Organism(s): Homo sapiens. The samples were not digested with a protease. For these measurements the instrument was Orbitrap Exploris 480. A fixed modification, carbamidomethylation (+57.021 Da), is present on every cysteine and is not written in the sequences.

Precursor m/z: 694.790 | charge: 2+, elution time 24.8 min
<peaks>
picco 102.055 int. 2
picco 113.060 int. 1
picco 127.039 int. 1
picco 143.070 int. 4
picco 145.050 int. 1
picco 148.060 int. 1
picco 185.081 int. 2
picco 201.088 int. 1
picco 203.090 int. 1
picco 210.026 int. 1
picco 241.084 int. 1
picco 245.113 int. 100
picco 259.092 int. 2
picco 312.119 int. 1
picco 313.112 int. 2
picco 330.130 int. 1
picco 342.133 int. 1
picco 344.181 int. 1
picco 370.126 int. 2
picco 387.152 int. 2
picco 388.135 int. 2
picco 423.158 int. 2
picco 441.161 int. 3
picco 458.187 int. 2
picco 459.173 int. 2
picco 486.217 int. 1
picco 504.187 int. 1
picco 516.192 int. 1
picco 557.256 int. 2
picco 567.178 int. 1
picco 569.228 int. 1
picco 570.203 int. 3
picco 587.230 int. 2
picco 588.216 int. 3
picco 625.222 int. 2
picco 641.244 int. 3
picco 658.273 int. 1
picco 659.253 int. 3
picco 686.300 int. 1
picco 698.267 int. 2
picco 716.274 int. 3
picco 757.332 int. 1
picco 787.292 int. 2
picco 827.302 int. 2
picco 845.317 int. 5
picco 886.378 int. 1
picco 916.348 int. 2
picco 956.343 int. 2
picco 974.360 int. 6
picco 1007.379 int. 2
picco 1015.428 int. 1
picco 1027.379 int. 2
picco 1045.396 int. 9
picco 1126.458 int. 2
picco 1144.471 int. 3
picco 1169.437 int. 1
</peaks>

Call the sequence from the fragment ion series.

Precursor neutral mass is 1387.565 Da (m/z 694.790, charge state 2+).

y ladder as read from the C-terminus, with water plus a proton (19.018) as the base:
y1 148.060: +129.042 = E
y2 245.113: +97.053 = P
y3 344.181: +99.068 = V
Last y -> MH+ (whole peptide): 1044.39 = an open gap

Series: b; read from: N-terminus; start: a proton (1.007):
b2 259.092: +258.085 = a mass that would fit E + E
b3 388.135: +129.043 = E
b4 459.173: +71.038 = A
b5 588.216: +129.043 = E
b6 659.253: +71.037 = A
b7 716.274: +57.021 = G
b8 845.317: +129.043 = E
b9 974.360: +129.043 = E
b10 1045.396: +71.036 = A
b11 1144.471: +99.075 = V
End of the b ladder to MH+ - H2O: 226.09 = maybe E + P; order not shown

Result: [258.085 Da]EAEAGEEAVPE, incomplete where a mass is shown.

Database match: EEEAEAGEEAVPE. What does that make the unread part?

258.085 Da is EE, whose residues add up to 258.085.
Peptide mass: 1387.563 Da (calculated).

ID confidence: 99%
What each peak is:
102.055: a1
148.060: y1
201.088: int. EA
241.084: b2-H2O
245.113: y2
259.092: b2
312.119: int. EEA-H2O
330.130: int. EEA
344.181: y3
370.126: b3-H2O
387.152: int. EAGE
388.135: b3
441.161: b4-H2O
459.173: b4
570.203: b5-H2O
588.216: b5
641.244: b6-H2O
659.253: b6
698.267: b7-H2O
716.274: b7
827.302: b8-H2O
845.317: b8
956.343: b9-H2O
974.360: b9
1027.379: b10-H2O
1045.396: b10
1126.458: b11-H2O
1144.471: b11